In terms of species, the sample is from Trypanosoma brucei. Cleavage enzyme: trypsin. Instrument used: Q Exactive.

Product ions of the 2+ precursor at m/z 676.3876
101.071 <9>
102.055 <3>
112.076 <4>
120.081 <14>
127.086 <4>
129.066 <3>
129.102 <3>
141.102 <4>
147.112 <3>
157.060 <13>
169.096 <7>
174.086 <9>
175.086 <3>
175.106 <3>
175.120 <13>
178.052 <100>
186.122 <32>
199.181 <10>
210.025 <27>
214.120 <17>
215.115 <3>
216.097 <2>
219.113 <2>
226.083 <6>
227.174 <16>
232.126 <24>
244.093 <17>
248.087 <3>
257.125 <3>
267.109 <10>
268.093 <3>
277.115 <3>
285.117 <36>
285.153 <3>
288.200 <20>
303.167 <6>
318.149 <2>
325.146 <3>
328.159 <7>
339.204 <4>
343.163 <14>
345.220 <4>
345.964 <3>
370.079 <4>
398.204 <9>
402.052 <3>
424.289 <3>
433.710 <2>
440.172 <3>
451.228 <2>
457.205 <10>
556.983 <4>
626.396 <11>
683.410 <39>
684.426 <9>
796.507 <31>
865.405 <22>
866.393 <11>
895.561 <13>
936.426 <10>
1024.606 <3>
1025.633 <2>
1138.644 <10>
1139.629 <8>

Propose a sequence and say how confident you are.
- NVNEVIGPALIGR	99%

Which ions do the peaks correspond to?
102.055,E immonium
175.120,y1
186.122,a2
214.120,b2
215.115,y2-NH3
328.159,b3
345.220,y3
440.172,b4-NH3
457.205,b4
626.396,y6
683.410,y7
796.507,y8
895.561,y9
1024.606,y10
1138.644,y11

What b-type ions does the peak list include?
b2, b3 and b4.